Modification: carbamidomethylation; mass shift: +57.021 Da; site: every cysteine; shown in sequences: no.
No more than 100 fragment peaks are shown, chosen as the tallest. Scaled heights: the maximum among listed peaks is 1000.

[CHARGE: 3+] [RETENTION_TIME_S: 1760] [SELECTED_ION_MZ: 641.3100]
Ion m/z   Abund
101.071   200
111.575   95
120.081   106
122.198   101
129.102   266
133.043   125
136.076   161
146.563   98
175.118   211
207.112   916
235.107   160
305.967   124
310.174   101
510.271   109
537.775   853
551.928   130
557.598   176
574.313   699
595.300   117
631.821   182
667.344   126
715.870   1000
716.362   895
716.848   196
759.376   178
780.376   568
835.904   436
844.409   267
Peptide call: SFQQELDARHDKYER [0.90]
PTMs: none | Chemical formula: C82H124N26O28 | Theoretical neutral mass: 1920.9078 Da | Share of listed intensity explained: 45% | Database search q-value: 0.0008 | Source protein: Translin-associated protein X (TSNAX, Q99598) | Protein positions: 41-55 | Measured neutral mass: 1920.908 Da | Order not shown by the fragments: S1-F2, Q4-D7, A8-E14
Fragment ions: y1 = 175.118, y8++ = 537.775, y12++ = 780.376, y13++ = 844.409, b2 = 235.107, y13-NH3++ = 835.904, a2 = 207.112, imm(Q) = 101.071, imm(F) = 120.081, imm(Y) = 136.076

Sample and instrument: Species sampled: Homo sapiens. Recorded for this sample: run type: fraction series; material: kidney cortex biopsy, pooled; fraction: gel slice 17. The enzyme used for digestion was trypsin. Instrument used: Q Exactive HF.